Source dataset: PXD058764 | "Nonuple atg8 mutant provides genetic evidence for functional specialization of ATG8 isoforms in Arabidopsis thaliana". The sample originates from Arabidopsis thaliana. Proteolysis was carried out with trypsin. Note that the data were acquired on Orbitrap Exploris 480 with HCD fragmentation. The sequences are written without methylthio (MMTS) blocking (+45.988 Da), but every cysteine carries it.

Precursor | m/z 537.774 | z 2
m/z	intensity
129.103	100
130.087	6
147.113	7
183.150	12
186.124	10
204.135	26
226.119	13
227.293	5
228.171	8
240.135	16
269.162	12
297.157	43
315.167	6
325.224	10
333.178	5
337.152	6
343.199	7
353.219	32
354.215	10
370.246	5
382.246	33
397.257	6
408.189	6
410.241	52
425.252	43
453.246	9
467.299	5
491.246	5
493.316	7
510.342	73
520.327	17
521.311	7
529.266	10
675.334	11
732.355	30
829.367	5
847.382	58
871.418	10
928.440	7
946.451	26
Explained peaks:
y_1: 147.113
y_2: 204.135
y_3: 333.178
y_5: 491.246
y_7: 675.334
y_8: 732.355
y_9: 847.382
y_10: 946.451
b_2: 228.171
b_3: 343.199
b_9: 871.418
b_10: 928.440
y_1-H2O: 129.103
y_1-NH3: 130.087
y_2-H2O: 186.124
y_3-H2O: 315.167
y_9-H2O: 829.367
b_5-H2O^2: 240.135
precursor-NH3^2: 529.266
Interpretation: KVDGPSSAEGK
How sure: confident, 99%
Elemental formula: C44H75N13O18
Monoisotopic mass: 1073.5353 Da
Share of listed intensity explained: 47%
Bond coverage: 8 of 10
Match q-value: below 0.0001
Neutral mass: 1073.533 Da
Order taken from the database: P5-S6, S7-A8